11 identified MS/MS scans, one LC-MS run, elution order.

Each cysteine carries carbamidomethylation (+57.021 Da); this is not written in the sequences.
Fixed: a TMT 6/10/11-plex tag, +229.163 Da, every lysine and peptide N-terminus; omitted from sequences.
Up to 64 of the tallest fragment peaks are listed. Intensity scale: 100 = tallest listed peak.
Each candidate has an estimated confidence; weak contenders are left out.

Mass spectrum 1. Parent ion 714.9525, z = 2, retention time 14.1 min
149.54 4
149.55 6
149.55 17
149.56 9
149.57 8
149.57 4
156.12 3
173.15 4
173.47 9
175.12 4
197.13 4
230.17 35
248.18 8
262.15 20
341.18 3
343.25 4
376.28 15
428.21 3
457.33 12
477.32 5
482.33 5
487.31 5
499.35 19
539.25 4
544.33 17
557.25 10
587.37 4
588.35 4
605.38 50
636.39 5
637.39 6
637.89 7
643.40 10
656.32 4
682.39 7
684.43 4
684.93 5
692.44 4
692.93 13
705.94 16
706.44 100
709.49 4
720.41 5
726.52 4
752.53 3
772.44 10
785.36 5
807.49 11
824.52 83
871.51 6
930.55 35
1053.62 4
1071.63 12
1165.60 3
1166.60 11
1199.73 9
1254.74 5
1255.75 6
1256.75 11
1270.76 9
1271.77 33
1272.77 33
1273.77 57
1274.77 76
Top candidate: LRPLDQTK, probability 99%
Labelled peaks:
- cleaved tag, 230.17
- b1, 343.25
- y1, 376.28
- y2, 477.32
- b2-NH3, 482.33
- b2, 499.35
- y3-H2O, 587.37
- y3-NH3, 588.35
- y3, 605.38
- precursor-H2O++, 705.94
- precursor-NH3++, 706.44
- b4, 709.49
- y4, 720.41
- b5-NH3, 807.49
- b5, 824.52
- y6, 930.55
- b7, 1053.62

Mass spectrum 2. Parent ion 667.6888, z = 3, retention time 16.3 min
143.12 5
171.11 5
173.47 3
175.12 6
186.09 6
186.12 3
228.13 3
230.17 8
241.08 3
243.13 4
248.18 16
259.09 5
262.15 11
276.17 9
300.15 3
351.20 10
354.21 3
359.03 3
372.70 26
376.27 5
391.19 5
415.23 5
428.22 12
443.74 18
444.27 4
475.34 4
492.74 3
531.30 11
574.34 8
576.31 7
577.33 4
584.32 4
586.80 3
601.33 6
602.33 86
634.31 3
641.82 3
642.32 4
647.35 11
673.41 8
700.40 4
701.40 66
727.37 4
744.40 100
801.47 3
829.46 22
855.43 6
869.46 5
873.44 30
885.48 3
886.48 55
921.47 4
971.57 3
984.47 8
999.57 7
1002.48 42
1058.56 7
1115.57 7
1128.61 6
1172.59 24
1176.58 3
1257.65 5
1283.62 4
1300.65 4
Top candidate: PLEAVM[Oxidation]IVVDNSEPSR, probability 85%
Labelled peaks:
- y1, 175.12
- cleaved tag, 230.17
- y2, 262.15
- y9-H2O++, 492.74
- b6, 886.48
- a7, 971.57
- y9-H2O, 984.47
- b7, 999.57
- y9, 1002.48
- y10, 1115.57

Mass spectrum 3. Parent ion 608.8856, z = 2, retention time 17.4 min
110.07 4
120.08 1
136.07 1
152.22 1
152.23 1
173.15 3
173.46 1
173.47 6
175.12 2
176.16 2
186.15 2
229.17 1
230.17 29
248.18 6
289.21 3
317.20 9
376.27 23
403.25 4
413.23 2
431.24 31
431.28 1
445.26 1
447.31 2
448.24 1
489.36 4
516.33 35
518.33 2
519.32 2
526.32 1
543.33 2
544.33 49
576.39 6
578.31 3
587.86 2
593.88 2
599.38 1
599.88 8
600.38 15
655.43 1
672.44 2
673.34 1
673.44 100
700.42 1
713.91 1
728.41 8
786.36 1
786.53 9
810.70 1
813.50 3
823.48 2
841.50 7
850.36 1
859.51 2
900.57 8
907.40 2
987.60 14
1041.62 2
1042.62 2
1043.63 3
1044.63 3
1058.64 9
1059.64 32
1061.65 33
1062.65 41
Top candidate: SNIPSIK, probability 99%
Labelled peaks:
- cleaved tag, 230.17
- a1, 289.21
- b1, 317.20
- y1, 376.27
- a2, 403.25
- b2-H2O, 413.23
- b2, 431.24
- y2, 489.36
- a3, 516.33
- b3-H2O, 526.32
- b3, 544.33
- y3, 576.39
- precursor-H2O++, 599.88
- precursor-NH3++, 600.38
- y4-H2O, 655.43
- y4, 673.44
- a5, 700.42
- b5, 728.41
- y5, 786.53
- a6, 813.50
- b6-H2O, 823.48
- b6, 841.50
- y6, 900.57

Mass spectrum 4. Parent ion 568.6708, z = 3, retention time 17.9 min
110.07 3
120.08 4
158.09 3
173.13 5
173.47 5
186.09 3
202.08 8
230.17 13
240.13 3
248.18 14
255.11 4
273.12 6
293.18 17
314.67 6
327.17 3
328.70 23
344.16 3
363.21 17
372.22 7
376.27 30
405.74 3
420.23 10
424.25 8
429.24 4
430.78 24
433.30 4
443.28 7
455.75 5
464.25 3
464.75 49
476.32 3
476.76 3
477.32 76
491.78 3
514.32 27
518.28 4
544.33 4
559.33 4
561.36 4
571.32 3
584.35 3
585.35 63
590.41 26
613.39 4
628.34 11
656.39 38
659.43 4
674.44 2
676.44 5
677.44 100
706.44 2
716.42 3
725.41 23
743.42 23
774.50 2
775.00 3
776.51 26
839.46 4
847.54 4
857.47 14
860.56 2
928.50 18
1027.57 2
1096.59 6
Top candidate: AAAAAASNAVSITK, probability 99%
Labelled peaks:
- int(NA-CO), 158.09
- int(NA), 186.09
- int(SN), 202.08
- cleaved tag, 230.17
- int(ASN-H2O), 255.11
- int(ASN), 273.12
- int(AASN), 344.16
- y1, 376.27
- b3, 443.28
- y2, 477.32
- b4, 514.32
- b5, 585.35
- y3, 590.41
- b6, 656.39
- y4-H2O, 659.43
- y4, 677.44
- b7-H2O, 725.41
- b7, 743.42
- y5, 776.51
- b8-H2O, 839.46
- y6, 847.54
- b8, 857.47
- b9, 928.50
- b10, 1027.57
- b11-H2O, 1096.59

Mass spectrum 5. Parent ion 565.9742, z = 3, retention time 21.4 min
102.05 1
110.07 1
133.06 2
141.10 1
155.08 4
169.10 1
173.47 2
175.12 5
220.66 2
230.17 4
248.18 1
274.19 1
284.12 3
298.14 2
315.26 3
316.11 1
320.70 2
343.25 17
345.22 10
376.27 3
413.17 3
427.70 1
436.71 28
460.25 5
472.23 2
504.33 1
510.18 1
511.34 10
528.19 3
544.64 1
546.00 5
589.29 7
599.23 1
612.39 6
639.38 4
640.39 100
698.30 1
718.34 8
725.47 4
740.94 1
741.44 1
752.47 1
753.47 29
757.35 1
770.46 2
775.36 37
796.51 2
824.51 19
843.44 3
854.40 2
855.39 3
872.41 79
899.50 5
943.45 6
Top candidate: LPAEIAPGEEDAVR, probability 99%
Labelled peaks:
- Imm-E, 102.05
- int(PA-CO), 141.10
- int(PG), 155.08
- int(PA), 169.10
- y1, 175.12
- cleaved tag, 230.17
- y2, 274.19
- int(PGE), 284.12
- int(PAE), 298.14
- a1, 315.26
- int(GEE), 316.11
- b1, 343.25
- y3, 345.22
- int(PGEE), 413.17
- y8-H2O++, 427.70
- y8++, 436.71
- y4, 460.25
- y9++, 472.23
- b3, 511.34
- int(PGEED), 528.19
- y5, 589.29
- int(PGEEDA), 599.23
- a4, 612.39
- b4, 640.39
- y6, 718.34
- a5, 725.47
- b5, 753.47
- y7-H2O, 757.35
- y7, 775.36
- a6, 796.51
- b6, 824.51
- y8-H2O, 854.40
- y8-NH3, 855.39
- y8, 872.41
- y9, 943.45

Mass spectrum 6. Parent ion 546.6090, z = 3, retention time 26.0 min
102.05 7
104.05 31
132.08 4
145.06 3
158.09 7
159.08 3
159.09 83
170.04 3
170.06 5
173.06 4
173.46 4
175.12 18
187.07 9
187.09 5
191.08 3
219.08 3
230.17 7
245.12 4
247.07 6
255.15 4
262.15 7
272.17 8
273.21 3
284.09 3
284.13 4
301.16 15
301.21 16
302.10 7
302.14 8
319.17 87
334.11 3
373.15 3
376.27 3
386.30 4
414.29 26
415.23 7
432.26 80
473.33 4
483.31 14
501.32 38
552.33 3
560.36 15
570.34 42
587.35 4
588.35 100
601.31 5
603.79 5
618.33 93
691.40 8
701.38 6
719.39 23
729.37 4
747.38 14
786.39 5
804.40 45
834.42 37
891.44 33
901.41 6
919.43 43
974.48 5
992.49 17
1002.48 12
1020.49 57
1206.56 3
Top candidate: ALSSMDGEWLGSR, probability 99%
Labelled peaks:
- Imm-E, 102.05
- Imm-M, 104.05
- int(GS), 145.06
- y1-NH3, 158.09
- int(GE-CO), 159.08
- Imm-W, 159.09
- int(DG), 173.06
- y1, 175.12
- int(GE), 187.07
- int(SM-CO), 191.08
- int(SM), 219.08
- cleaved tag, 230.17
- y2-NH3, 245.12
- int(MD), 247.07
- y2, 262.15
- a1, 273.21
- int(DGE-H2O), 284.09
- y3-H2O, 301.16
- b1, 301.21
- int(DGE), 302.10
- y3-NH3, 302.14
- y3, 319.17
- int(SMD), 334.11
- int(GEW), 373.15
- a2, 386.30
- b2, 414.29
- y4-NH3, 415.23
- y4, 432.26
- a3, 473.33
- b3-H2O, 483.31
- b3, 501.32
- a4, 560.36
- b4-H2O, 570.34
- b4, 588.35
- y5-NH3, 601.31
- y5, 618.33
- a5, 691.40
- b5-H2O, 701.38
- b5, 719.39
- y6-H2O, 729.37
- y6, 747.38
- y7-H2O, 786.39
- y7, 804.40
- b6, 834.42
- b7, 891.44
- y8-H2O, 901.41
- y8, 919.43
- a8, 992.49
- b8-H2O, 1002.48
- b8, 1020.49
- b9, 1206.56

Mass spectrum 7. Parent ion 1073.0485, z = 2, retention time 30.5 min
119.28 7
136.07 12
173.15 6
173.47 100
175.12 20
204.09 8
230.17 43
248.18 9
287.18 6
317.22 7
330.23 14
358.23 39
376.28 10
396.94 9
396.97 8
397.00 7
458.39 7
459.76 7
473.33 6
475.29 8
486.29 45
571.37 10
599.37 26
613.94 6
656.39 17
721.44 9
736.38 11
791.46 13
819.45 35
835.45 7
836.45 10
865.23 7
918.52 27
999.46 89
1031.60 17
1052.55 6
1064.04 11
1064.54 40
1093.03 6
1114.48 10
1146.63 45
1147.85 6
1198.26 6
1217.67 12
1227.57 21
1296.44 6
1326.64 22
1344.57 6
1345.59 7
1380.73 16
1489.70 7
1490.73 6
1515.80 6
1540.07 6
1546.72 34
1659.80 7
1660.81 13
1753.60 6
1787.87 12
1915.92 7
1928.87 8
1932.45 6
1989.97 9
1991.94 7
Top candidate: QQLGYVLDAYYNAQNR, probability 99%
Labelled peaks:
- Imm-Y, 136.07
- y1, 175.12
- cleaved tag, 230.17
- a1, 330.23
- b1, 358.23
- b2, 486.29
- a3, 571.37
- b3, 599.37
- b4, 656.39
- a5, 791.46
- b5, 819.45
- b6, 918.52
- y8, 999.46
- b7, 1031.60
- precursor-H2O++, 1064.04
- precursor-NH3++, 1064.54
- y9, 1114.48
- b8, 1146.63
- b9, 1217.67
- y10, 1227.57
- y11, 1326.64
- b10, 1380.73
- y12, 1489.70
- y13, 1546.72
- y14, 1659.80
- y14 isotope, 1660.81
- y15, 1787.87

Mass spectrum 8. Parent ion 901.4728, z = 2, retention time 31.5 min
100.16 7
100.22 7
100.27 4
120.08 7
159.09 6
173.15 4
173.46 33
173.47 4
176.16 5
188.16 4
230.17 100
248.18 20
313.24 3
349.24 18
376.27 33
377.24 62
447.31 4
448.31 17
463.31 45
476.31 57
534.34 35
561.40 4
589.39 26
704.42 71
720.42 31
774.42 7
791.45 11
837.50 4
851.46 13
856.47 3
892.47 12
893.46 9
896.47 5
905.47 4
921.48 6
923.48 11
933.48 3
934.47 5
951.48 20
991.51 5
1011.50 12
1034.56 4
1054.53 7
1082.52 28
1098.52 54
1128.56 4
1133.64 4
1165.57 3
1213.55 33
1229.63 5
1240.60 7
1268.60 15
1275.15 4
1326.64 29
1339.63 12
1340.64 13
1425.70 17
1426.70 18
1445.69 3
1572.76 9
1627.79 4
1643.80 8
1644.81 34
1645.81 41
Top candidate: FVIDSCMWASK, probability 99%
Labelled peaks:
- Imm-F, 120.08
- Imm-W, 159.09
- cleaved tag, 230.17
- a1, 349.24
- y1, 376.27
- b1, 377.24
- a2, 448.31
- y2, 463.31
- b2, 476.31
- y3, 534.34
- a3, 561.40
- b3, 589.39
- b4, 704.42
- y4, 720.42
- b5, 791.45
- y5, 851.46
- precursor-H2O++, 892.47
- a6, 923.48
- b6-H2O, 933.48
- b6, 951.48
- y6, 1011.50
- a7, 1054.53
- b7, 1082.52
- y7, 1098.52
- y8, 1213.55
- a8, 1240.60
- b8, 1268.60
- y9, 1326.64
- b9, 1339.63
- b9 isotope, 1340.64
- y10, 1425.70
- y10 isotope, 1426.70

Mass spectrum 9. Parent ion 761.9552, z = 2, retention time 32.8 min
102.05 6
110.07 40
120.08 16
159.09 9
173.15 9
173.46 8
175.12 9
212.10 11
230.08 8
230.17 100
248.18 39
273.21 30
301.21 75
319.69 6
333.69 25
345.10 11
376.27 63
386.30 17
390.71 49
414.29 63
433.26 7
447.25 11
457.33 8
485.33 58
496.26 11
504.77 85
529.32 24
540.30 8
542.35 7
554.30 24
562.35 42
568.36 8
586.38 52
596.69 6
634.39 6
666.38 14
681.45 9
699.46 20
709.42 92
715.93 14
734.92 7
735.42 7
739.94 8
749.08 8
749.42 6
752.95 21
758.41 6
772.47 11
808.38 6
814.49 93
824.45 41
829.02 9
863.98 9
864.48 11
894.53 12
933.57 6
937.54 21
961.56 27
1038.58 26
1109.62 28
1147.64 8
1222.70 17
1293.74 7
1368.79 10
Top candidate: ALATIDFWK, probability 99%
Labelled peaks:
- Imm-F, 120.08
- Imm-W, 159.09
- cleaved tag, 230.17
- a1, 273.21
- b1, 301.21
- y1, 376.27
- a2, 386.30
- b2, 414.29
- a3, 457.33
- b3, 485.33
- y2, 562.35
- b4-H2O, 568.36
- b4, 586.38
- b5-H2O, 681.45
- b5, 699.46
- y3, 709.42
- precursor-H2O++, 752.95
- b6, 814.49
- y4, 824.45
- a7, 933.57
- y5, 937.54
- b7, 961.56
- y6, 1038.58
- y7, 1109.62
- b8, 1147.64
- y8, 1222.70

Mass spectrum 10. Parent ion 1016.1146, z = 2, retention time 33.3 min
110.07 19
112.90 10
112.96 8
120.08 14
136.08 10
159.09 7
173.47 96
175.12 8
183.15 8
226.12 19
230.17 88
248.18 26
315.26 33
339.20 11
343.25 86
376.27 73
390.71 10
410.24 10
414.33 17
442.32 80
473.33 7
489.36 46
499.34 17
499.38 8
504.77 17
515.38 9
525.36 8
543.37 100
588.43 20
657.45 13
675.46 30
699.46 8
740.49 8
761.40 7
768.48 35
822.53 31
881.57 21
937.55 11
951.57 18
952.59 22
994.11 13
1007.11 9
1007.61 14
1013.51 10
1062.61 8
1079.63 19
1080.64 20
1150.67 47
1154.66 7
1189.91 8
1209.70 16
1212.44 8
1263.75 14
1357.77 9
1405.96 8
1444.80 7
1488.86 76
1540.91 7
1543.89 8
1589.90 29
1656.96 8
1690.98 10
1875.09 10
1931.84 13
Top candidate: LVTPQIAQEFSVLK, probability 99%
Labelled peaks:
- Imm-F, 120.08
- int(PQ), 226.12
- cleaved tag, 230.17
- a1, 315.26
- int(PQI), 339.20
- b1, 343.25
- y1, 376.27
- int(PQIA), 410.24
- a2, 414.33
- b2, 442.32
- y2, 489.36
- a3, 515.38
- b3-H2O, 525.36
- b3, 543.37
- y3, 588.43
- y4-H2O, 657.45
- y4, 675.46
- a5, 740.49
- b5, 768.48
- y5, 822.53
- b6, 881.57
- y6, 951.57
- b7, 952.59
- precursor-H2O++, 1007.11
- precursor-H2O++ isotope, 1007.61
- y7-NH3, 1062.61
- y7, 1079.63
- y7 isotope, 1080.64
- y8, 1150.67
- b9, 1209.70
- y9, 1263.75
- y11, 1488.86
- y12, 1589.90

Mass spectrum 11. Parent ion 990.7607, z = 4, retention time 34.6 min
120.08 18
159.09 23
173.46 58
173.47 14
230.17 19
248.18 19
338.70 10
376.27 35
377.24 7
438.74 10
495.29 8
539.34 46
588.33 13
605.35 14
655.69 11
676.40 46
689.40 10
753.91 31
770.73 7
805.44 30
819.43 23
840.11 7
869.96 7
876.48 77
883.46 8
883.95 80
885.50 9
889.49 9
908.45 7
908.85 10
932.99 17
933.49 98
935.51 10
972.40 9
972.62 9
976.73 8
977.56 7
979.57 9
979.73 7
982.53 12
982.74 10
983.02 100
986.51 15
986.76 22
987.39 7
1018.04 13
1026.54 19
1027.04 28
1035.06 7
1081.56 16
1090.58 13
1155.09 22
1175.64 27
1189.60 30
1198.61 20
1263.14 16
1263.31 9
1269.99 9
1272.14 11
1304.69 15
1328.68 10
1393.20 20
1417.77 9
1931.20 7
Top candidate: FIDKETGQEMEVVSQESFLEWIAEHYK, probability 99%
Labelled peaks:
- Imm-F, 120.08
- Imm-W, 159.09
- cleaved tag, 230.17
- y3++, 338.70
- y1, 376.27
- b1, 377.24
- y5++, 438.74
- y6++, 495.29
- y2, 539.34
- y7++, 588.33
- b3, 605.35
- y3, 676.40
- b8++, 689.40
- b9++, 753.91
- y4, 805.44
- b10++, 819.43
- y5, 876.48
- b11++, 883.95
- b12++, 933.49
- b13++, 983.02
- precursor-NH3++++, 986.51
- precursor-NH3++++ isotope, 986.76
- b14-NH3++, 1018.04
- b14++, 1026.54
- b14++ isotope, 1027.04
- b15-H2O++, 1081.56
- b15++, 1090.58
- b16++, 1155.09
- y7, 1175.64
- b17-H2O++, 1189.60
- b17++, 1198.61
- b18-H2O++, 1263.14
- b18++, 1272.14
- y8, 1304.69
- b19++, 1328.68
- b20++, 1393.20
- y9, 1417.77

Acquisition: This one is from Thermochaetoides thermophila. Sample details: strain: CGMCC 3.17990; material: mycelium; medium: CCM medium; time: 3 days growth; temperature: 30, 50 and 55 °C mixed in one TMT set; fraction: 2. The peptides come from proteins digested with trypsin. Fragmentation was carried out by HCD, with Q Exactive Plus as the instrument.